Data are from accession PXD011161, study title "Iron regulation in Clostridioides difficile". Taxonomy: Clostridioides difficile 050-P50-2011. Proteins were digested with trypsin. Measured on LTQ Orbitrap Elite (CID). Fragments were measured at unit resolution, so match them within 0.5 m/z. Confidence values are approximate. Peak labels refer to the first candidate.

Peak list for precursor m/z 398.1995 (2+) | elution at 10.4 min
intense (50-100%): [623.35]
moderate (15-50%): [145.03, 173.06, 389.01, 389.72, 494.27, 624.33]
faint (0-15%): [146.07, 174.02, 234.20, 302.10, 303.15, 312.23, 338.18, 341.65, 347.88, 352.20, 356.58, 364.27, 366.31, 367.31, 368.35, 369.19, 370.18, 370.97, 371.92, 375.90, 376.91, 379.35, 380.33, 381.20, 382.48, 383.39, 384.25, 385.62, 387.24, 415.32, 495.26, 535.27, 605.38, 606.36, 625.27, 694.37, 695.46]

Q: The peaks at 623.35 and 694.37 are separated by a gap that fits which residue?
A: The residue mass of alanine (A) is 71.04, which matches the gap of 71.02.

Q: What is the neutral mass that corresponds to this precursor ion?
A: 794.384 Da, the result of (m/z minus 1.00728) times 2.

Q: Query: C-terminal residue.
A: K (lysine).

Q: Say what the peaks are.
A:
623.35  y5
389.01  prec-18^2+
173.06  b2
624.33  y5 isotope
494.27  y4
145.03  a2
381.20  y3
302.10  b3
694.37  y6
347.88  y6^2+
495.26  y4 isotope
234.20  y2
695.46  y6 isotope

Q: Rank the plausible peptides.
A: TAEIM(ox)SK (confidence 99%)

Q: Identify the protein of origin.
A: DUF4132 domain-containing protein (SAMEA1402366_03322, A0AB74R811), residues 1660 to 1666 (shared; other genes: 5).